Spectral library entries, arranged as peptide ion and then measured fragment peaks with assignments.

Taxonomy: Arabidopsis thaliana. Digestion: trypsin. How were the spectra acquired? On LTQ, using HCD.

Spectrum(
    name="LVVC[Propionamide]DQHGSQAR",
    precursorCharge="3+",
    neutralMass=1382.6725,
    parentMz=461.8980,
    mass=[120.081,129.102,130.086,136.075,143.117,147.058,147.112,155.081,158.092,166.085,167.093,171.149,175.118,185.164,195.087,197.128,213.159,224.975,224.996,225.456,242.186,246.126,246.154,247.108,273.134,274.121,290.080,300.335,310.175,328.166,341.016,348.167,359.027,359.202,383.190,383.684,391.505,402.234,404.194,408.198,429.087,507.265,511.294,518.267,521.280,528.221,536.732,548.279,582.335,585.305,586.264,615.290,624.336,653.371,655.324,727.405,728.420,750.336,766.455,767.442,783.383,824.356,898.412,1072.448],
    int=[16,100,25,42,8,14,30,6,6,9,32,6,29,60,12,6,20,6,6,7,34,12,5,15,6,7,5,6,6,6,23,5,32,6,9,10,6,9,12,8,26,11,8,41,6,14,39,5,7,6,24,6,8,40,26,12,6,5,10,5,8,5,18,6],
    assignment=["","","","","","","","","y1-17","","","","y1","a2","","","b2","","","","","","y2","","","","","","","y6(2+)","","","","","y7-18(2+)","y7-17(2+)","","","","","","","","y5","","y9-17(2+)","y9(2+)","","","","y10(2+)","","","","y6","","","","","","y7","","y8","y9"]
)
Assignment confidence: 0.90

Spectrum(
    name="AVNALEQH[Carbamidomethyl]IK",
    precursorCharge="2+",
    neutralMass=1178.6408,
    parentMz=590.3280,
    mass=[120.081,129.066,129.102,130.086,131.821,136.076,143.118,147.113,158.092,167.093,171.112,175.119,177.124,186.088,197.128,215.139,224.979,260.195,271.148,271.175,272.183,273.159,274.164,285.155,288.202,288.237,288.599,289.205,290.243,300.155,301.158,302.160,356.192,383.209,388.146,403.225,414.239,415.245,419.243,454.275,480.924,505.277,511.288,511.620,527.299,542.556,542.806,544.335,548.321,548.638,562.651,572.344,573.335,582.331,593.314,650.337,711.372,712.364,790.312,824.460,846.405,895.499,919.464,1009.537],
    int=[11,6,24,9,4,4,56,14,21,9,7,55,14,6,5,12,20,3,3,19,20,7,9,9,62,6,3,100,7,14,25,29,5,4,3,4,5,10,9,4,4,5,5,4,4,8,6,3,7,4,4,10,25,4,4,4,12,4,4,14,7,10,4,13],
    assignment=["","","y1-18","y1-17","","","a2","y1","","","b2","","","","","","","y2","","","","","","b3","","","","","","","","","b4","","","","","","","y3","","y8(2+)","","","","","","","","","","","","y4","","","y5","","","y6","","y7","","y8"]
)
Assignment confidence: 0.90